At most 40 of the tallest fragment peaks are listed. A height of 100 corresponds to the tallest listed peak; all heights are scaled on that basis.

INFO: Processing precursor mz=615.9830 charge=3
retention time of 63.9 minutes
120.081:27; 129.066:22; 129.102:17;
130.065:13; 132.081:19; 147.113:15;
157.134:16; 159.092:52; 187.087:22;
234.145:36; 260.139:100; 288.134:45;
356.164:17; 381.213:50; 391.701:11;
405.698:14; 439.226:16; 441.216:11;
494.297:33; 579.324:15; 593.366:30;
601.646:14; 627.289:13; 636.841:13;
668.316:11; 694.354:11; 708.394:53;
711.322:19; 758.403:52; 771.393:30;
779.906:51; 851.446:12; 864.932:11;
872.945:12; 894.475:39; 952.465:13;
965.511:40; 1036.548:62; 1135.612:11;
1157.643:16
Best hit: [+43.0058]-TWKDHVAAWDVIFSK
Confidence in the match: more likely than not
Also possible: TWK[+43.0058]DHVAAWDVIFSK (less likely)
Source protein: Cholesterol side-chain cleavage enzyme, mitochondrial (CYP11A1, P05108) | Taxon: Homo sapiens | Precursor neutral mass: 1844.927 Da
Interpreted peaks for the first candidate: 120.081 (immonium F), 129.102 (y1-H2O), 147.113 (y1), 159.092 (immonium W), 234.145 (y2), 356.164 (b5^2), 381.213 (y3), 405.698 (b6^2), 439.226 (y7-NH3^2), 441.216 (b7^2), 494.297 (y4), 593.366 (y5), 627.289 (b10^2), 636.841 (y11^2), 668.316 (b11-NH3^2), 694.354 (y12^2), 708.394 (y6), 711.322 (b5), 758.403 (y13^2), 851.446 (y14^2), 894.475 (y7), 952.465 (b8), 965.511 (y8), 1036.548 (y9), 1135.612 (y10)

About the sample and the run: Organism of origin: Homo sapiens. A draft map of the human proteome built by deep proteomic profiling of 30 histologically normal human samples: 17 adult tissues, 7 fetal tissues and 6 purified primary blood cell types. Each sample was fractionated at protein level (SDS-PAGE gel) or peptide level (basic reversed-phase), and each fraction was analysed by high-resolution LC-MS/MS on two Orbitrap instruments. Digestion enzyme: trypsin. Which fragmentation method? HCD.